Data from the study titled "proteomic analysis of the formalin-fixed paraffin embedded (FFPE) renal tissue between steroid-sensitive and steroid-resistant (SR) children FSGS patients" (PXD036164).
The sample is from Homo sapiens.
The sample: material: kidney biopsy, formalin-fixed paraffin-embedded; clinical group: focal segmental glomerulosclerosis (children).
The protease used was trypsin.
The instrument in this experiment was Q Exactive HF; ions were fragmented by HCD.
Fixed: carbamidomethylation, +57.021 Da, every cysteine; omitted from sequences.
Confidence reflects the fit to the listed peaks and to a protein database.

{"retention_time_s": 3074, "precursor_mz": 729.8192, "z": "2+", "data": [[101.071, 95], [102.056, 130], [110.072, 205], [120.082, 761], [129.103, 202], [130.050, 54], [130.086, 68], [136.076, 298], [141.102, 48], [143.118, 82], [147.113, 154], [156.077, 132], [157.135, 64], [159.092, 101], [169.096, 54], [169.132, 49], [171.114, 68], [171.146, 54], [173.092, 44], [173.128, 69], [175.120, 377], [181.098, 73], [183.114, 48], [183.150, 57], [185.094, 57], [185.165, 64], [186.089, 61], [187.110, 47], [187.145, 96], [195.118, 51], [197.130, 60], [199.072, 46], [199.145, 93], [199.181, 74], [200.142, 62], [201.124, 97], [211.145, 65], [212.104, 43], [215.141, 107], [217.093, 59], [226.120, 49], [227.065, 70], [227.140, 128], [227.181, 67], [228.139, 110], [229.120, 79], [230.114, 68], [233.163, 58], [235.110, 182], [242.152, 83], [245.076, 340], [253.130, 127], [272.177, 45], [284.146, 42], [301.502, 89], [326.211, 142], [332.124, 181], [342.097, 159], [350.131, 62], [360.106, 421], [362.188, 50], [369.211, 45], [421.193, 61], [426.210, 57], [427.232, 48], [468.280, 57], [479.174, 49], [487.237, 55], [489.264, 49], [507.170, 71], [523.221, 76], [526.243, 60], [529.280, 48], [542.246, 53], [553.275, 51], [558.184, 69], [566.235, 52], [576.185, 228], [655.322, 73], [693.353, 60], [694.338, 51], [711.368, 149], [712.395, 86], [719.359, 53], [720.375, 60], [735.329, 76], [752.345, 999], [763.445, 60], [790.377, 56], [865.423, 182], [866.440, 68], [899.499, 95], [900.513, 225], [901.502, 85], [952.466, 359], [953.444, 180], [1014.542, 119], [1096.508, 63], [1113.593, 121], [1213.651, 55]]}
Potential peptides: {"[Formyl]-SEDFSLPAYMDR": "leaning"}
Precursor neutral mass: 1457.624 Da
Explained peaks: 102.056 is imm E; 120.082 is imm F; 136.076 is imm Y; 175.120 is y1+; 227.065 is b2-H2O+; 245.076 is b2+; 342.097 is b3-H2O+; 360.106 is b3+; 421.193 is y3+; 507.170 is b4+; 566.235 is y4-H2O+; 576.185 is b5-H2O+; 752.345 is y6+; 865.423 is y7+; 952.466 is y8+